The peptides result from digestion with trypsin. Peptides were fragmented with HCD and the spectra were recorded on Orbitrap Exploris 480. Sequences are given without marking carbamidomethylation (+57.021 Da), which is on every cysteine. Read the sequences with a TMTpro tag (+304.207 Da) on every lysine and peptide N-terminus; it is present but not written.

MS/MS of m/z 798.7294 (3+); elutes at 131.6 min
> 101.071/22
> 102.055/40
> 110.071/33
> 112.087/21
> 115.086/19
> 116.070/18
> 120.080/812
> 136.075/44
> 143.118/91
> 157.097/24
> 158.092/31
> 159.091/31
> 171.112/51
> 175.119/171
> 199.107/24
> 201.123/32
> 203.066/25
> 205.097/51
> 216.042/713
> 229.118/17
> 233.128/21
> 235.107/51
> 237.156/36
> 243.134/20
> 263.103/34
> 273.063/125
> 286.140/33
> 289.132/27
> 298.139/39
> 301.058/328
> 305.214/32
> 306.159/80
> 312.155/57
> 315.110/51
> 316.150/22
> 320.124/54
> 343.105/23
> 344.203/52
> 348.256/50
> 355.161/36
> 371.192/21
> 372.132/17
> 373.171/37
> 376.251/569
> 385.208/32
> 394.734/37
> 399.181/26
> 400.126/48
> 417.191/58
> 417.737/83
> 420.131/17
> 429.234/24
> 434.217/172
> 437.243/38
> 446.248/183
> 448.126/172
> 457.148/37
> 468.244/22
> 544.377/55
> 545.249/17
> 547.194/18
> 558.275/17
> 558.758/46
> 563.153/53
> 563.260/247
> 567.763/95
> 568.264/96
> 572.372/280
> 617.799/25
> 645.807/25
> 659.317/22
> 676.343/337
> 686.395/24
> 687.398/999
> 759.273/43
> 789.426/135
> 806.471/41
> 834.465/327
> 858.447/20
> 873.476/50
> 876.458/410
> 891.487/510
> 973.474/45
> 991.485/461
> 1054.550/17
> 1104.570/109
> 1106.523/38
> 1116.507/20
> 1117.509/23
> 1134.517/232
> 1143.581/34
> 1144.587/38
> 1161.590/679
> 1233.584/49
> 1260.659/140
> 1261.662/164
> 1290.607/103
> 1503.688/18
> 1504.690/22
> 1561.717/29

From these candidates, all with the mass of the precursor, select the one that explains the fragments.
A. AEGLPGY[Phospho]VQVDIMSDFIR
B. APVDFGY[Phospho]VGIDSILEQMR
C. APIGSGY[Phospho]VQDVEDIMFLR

B
Matched fragment ions of the b and y series: 2 for A, 20 for B and 2 for C.

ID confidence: firm
Labelled peaks:
101.071 immonium Q
102.055 immonium E
112.087 immonium R-17
120.080 immonium F
136.075 immonium Y
143.118 int GI-28
157.097 int VG
158.092 y1-17
171.112 int GI
175.119 y1
201.123 int SI
203.066 int DS
205.097 int FG
216.042 immonium Y(ph)
229.118 int ID
235.107 int DF-28
243.134 int LE
263.103 int DF
273.063 int GY[Phospho]-28
286.140 int GID
289.132 y2-17
298.139 int IDS-18
301.058 int GY[Phospho]
305.214 cleaved tag
306.159 y2
312.155 int PVD
315.110 int Y[Phospho]V-28
316.150 int IDS
320.124 int DFG
343.105 int Y[Phospho]V
348.256 a1
371.192 int LEQ
373.171 int GIDS
376.251 b1
385.208 int VGID
400.126 int GY[Phospho]V
417.191 y3-17
429.234 int IDSI
434.217 y3
448.126 int FGY[Phospho]
457.148 int GY[Phospho]VG
544.377 a3
545.249 y4-18
547.194 int FGY[Phospho]V
563.153 int DFGY[Phospho]
563.260 y4
572.372 b3
659.317 y5-17
676.343 y5
687.398 b4
759.273 int PVDFGY[Phospho]
789.426 y6
806.471 a5
834.465 b5
858.447 y7-18
873.476 b6-18
876.458 y7
891.487 b6
973.474 y8-18
991.485 y8
1104.570 y9
1106.523 a7
1116.507 b7-18
1117.509 b7-18 isotope
1134.517 b7
1143.581 y10-18
1144.587 y10-18 isotope
1161.590 y10
1233.584 b8
1260.659 y11
1261.662 y11 isotope
1290.607 b9
1503.688 y12
1504.690 y12 isotope